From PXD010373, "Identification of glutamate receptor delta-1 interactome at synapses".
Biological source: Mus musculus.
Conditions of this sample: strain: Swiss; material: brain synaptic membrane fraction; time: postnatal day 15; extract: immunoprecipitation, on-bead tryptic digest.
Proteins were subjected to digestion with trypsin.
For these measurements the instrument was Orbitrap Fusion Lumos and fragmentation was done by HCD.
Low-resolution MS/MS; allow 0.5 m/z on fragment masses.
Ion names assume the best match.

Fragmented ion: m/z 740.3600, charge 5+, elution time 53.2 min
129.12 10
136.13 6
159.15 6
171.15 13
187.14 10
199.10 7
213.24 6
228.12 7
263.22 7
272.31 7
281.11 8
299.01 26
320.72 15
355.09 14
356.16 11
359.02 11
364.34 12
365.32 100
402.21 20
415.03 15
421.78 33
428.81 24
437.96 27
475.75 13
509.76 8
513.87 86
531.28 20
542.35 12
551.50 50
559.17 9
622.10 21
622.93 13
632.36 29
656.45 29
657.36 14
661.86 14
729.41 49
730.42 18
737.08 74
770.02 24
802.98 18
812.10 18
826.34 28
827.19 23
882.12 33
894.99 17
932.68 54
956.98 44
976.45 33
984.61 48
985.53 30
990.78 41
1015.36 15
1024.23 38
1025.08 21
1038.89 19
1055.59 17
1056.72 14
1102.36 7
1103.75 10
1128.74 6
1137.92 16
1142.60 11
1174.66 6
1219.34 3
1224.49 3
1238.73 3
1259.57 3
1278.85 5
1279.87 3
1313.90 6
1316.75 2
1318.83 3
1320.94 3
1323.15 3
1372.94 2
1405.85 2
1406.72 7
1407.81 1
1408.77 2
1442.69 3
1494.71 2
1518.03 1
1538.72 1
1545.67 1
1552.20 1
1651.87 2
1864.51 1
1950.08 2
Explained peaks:
* 402.21 = y(4)
* 531.28 = y(5) +E
* 632.36 = y(6) +T
* 729.41 = y(7) +P
* 365.32 = y(7)^2
* 1055.59 = y(11)
* 1142.60 = y(12) +S
* 1494.71 = y(15) +QSH
* 812.10 = y(16)^2 +Q
* 1950.08 = y(19) +DLV
* 1024.23 = y(20)^2 +P
* 1137.92 = y(22)^2 +NL
* 263.22 = b(5)^2
* 320.72 = b(6)^2 +D
* 364.34 = b(7)^2 +S
* 421.78 = b(8)^2 +N(+0.98)
* 559.17 = b(11)^2 +GFA
* 1174.66 = b(12) +G
* 656.45 = b(13)^2 +H
* 1538.72 = b(15) +IN
* 770.02 = b(15)^2
* 1651.87 = b(16) +L
* 826.34 = b(16)^2
* 932.68 = b(18)^2 +PD
* 1038.89 = b(20)^2 +LV
* 1102.36 = b(21)^2 +Q
* 1278.85 = b(24)^2 +QSH
* 882.12 = b(25)^3 +S
* 956.98 = b(28)^3 +PAG
* 990.78 = b(29)^3 +T
* 1128.74 = y(22)-18^2
* 129.12 = a(1)
* 622.10 = b(18)^3 or b(6)-18
* 737.08 = precursor-18^5
* 730.42 = y(7) iso1
* 1056.72 = y(11) iso1
Peptide: RSGHSDSN(+0.98)GFAGHINLPDLVQQSHSPAGTPTEGLGR
Estimated confidence: probable, 95%
Modifications: deamidation on N8; Elemental formula: C155H241N51O55; Matched intensity: 55%; Cleavages seen: 21 of 35; Protein: Traf2 and NCK-interacting protein kinase (Tnik, P83510); Position in protein: 877-912; Residues the ladder does not order: R1-S5, G9-A11, L19-V20, Q22-H24, P26-G28, G33-R36